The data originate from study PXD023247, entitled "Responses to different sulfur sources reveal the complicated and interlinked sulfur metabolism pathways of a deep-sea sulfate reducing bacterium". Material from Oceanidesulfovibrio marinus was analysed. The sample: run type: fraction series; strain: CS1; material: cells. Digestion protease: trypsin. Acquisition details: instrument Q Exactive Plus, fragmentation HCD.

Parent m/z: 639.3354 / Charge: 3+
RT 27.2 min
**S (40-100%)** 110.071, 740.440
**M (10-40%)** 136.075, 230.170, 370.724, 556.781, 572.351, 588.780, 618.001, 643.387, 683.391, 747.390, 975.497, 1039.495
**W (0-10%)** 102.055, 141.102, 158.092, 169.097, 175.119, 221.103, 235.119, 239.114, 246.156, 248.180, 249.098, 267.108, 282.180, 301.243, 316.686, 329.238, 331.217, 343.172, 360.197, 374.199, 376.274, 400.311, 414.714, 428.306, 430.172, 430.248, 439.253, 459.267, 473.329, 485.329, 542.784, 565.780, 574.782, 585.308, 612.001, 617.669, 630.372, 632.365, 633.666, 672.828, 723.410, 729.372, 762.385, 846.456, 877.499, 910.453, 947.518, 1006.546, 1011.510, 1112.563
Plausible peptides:
- (+229.16)-VVGM(+15.99)DYEHPALVNAR (very high)
Elemental formula: C81[13C]4H135N22[15N]O25S
Matched intensity: 87%
Backbone bonds with an ion: 14 of 14
Protein match: Methyltransferase (DQK91_09830, A0A6P1ZHY2)
Neutral mass: 1914.984 Da
Order not fixed by the main ion series: none
Peak annotations:
102.055 → imm. E
110.071 → imm. H
136.075 → imm. Y
141.102 → int. PA-CO
158.092 → y1-NH3
169.097 → int. PA
175.119 → y1
230.170 → tag ion
235.119 → int. HP
239.114 → int. EH-CO
246.156 → y2
249.098 → int. EH-H2O
267.108 → int. EH
282.180 → int. PAL
301.243 → a1
329.238 → b1
343.172 → y3-NH3
360.197 → y3
370.724 → y7(2+)
400.311 → a2
428.306 → b2
430.172 → int. YEH
439.253 → y8(2+)
459.267 → y4
485.329 → b3
572.351 → y5
585.308 → y10(2+)
588.780 → b8(2+)
618.001 → precursor-CH4SO(3+)
632.365 → b4
643.387 → y6
672.828 → b10(2+)
683.391 → b5-CH4SO
723.410 → y7-NH3
729.372 → b11(2+)
740.440 → y7
747.390 → b5
846.456 → b6-CH4SO
877.499 → y8
910.453 → b6
975.497 → b7-CH4SO
1006.546 → y9
1039.495 → b7
1112.563 → b8-CH4SO